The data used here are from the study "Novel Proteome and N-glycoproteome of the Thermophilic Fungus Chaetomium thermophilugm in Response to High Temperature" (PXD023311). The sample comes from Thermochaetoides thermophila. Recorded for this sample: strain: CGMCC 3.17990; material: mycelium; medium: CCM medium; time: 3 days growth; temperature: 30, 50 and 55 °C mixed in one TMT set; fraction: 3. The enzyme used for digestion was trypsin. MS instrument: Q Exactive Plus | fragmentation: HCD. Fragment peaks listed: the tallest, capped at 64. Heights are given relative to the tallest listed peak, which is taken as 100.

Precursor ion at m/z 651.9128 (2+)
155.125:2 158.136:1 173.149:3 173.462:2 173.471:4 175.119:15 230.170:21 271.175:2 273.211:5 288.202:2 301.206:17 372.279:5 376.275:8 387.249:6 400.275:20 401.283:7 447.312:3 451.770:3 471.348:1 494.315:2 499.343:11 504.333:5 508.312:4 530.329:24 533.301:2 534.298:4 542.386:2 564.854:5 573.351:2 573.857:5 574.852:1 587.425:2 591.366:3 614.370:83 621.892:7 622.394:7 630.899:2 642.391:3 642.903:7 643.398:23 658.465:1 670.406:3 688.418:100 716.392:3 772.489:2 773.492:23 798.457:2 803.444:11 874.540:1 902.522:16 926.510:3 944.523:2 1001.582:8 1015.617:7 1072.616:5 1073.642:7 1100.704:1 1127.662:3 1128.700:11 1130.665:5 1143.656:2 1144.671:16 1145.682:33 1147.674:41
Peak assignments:
mz,ion
175.119,y(1) +R
288.202,y(2) +L
401.283,y(3) +I
530.329,y(4) +E
716.392,y(6) +AD
587.425,b(1) +(+229.16)-K(+229.16)
658.465,b(2) +A
773.492,b(3) +D
451.770,b(4)++ +E
1015.617,b(5) +I
508.312,b(5)++
1128.700,b(6) +L
564.854,b(6)++
271.175,y(2)-NH3
1100.704,a(6)
642.903,parent-H2O++
643.398,parent-NH3++
230.170,tag ion
Peptide candidates:
  (+229.16)-K(+229.16)ADEILR	0.99
Elemental formula: C52[13C]8H105N13[15N]2O16 | Precursor mass error: +2.9 ppm | Backbone bonds with an ion: 6 of 6 | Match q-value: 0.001 | Precursor neutral mass: 1301.811 Da | Order taken from the database: none
Apparently also in the isolation window: (+229.16)-AVVDPSGAK(+229.16) (2+, m/z 651.39): y(1) 376.275, b(2) 400.275, y(2) 447.312, b(3) 499.343, y(3) 504.333, y(4) 591.366, b(4) 614.370, y(5) 688.418, b(6) 798.457, y(6) 803.444, b(8) 926.510, y(8) 1001.582